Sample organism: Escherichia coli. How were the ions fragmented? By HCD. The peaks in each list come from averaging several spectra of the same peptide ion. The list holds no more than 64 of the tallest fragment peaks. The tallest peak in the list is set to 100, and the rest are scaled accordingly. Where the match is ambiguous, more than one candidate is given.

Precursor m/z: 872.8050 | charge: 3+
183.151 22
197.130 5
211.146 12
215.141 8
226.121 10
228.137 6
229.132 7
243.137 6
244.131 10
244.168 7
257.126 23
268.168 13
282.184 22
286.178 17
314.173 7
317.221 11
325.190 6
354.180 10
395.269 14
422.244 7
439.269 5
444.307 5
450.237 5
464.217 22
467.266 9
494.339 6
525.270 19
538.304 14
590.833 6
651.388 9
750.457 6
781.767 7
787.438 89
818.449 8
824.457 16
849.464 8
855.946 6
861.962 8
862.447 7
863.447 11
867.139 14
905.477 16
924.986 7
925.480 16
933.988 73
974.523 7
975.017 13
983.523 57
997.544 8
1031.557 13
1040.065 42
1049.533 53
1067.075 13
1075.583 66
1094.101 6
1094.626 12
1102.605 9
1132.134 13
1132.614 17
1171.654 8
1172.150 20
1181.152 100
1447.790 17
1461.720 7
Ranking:
1. AGQPIALVGSSGGQGRPSLYFEIRR: probable, 90%
Modified residues: none | Elemental formula: C115H186N36O34 | Theoretical neutral mass: 2615.3932 Da | From protein: Murein hydrolase activator EnvC (envC, P37690) | Position in protein: 382-406 | Species: Escherichia coli | Order taken from the database: A1-Q3, G12-R16, P17-E22, I23-R25
Labelled peaks: int. PI-28 at 183.151, int. PI at 211.146, int. EI-28 at 215.141, int. QP at 226.121, a3 at 229.132, int. EI at 243.137, int. VGS at 244.131, b3 at 257.126, int. PIA at 282.184, b4 at 354.180, int. PIAL at 395.269, a5 at 439.269, y3 at 444.307, b5-17 at 450.237, b5 at 467.266, int. PIALV at 494.339, b6 at 538.304, y9^2+ at 590.833, b7 at 651.388, b8 at 750.457, y22^3+ at 787.438, y14^2+ at 818.449, y15^2+ at 861.962, precursor-17^3+ at 867.139, y16^2+ at 905.477, y17-18^2+ at 924.986, y17-17^2+ at 925.480, y17^2+ at 933.988, y18-18^2+ at 974.523, y18-17^2+ at 975.017, y18^2+ at 983.523, y19-17^2+ at 1031.557, y19^2+ at 1040.065, y20-17^2+ at 1067.075, y20^2+ at 1075.583, y21^2+ at 1132.134, y22-18^2+ at 1171.654, y22-17^2+ at 1172.150